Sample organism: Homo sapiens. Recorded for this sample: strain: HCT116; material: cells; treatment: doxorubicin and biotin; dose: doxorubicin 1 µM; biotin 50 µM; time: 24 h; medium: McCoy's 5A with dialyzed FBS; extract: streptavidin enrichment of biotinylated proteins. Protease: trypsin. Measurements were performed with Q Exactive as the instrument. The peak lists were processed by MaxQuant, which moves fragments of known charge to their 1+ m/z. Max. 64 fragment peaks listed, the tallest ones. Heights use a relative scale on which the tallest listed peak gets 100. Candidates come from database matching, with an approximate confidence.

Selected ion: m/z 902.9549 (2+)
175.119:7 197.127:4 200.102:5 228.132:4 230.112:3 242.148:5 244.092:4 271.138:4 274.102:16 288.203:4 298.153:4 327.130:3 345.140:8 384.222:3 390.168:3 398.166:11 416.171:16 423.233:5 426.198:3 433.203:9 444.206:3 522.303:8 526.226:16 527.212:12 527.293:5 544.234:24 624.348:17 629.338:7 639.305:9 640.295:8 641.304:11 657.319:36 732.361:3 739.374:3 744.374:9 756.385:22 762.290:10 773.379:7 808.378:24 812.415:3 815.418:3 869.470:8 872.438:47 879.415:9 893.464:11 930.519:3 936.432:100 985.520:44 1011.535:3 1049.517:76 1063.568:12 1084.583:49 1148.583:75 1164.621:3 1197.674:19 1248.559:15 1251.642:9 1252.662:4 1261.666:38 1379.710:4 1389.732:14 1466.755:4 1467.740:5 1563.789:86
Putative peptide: TGDAAQIVIGAGINM[Oxidation]AMR
Conf.: moderate, 65%
Other contenders: TGDAAQIVIGAGINMAM[Oxidation]R, very weak, 30%
Measured neutral mass: 1803.895 Da
Annotated peaks for the first candidate:
175.119,y1
200.102,internal-AQ
228.132,internal-IN
242.148,internal-QI
244.092,internal-GDA
271.138,internal-AAQ
274.102,b3
327.130,b4-H2O
345.140,b4
384.222,internal-AAQI
398.166,b5-H2O
416.171,b5
526.226,b6-H2O
527.212,b6-NH3
544.234,b6
639.305,b7-H2O
640.295,b7-NH3
657.319,b7
744.374,y7-CH4SO
756.385,b8
808.378,y7
815.418,y8-CH4SO
869.470,b9
872.438,y9-CH4SO
879.415,y8
936.432,y9
985.520,y10-CH4SO
1049.517,y10
1084.583,y11-CH4SO
1148.583,y11
1197.674,y12-CH4SO
1261.666,y12
1389.732,y13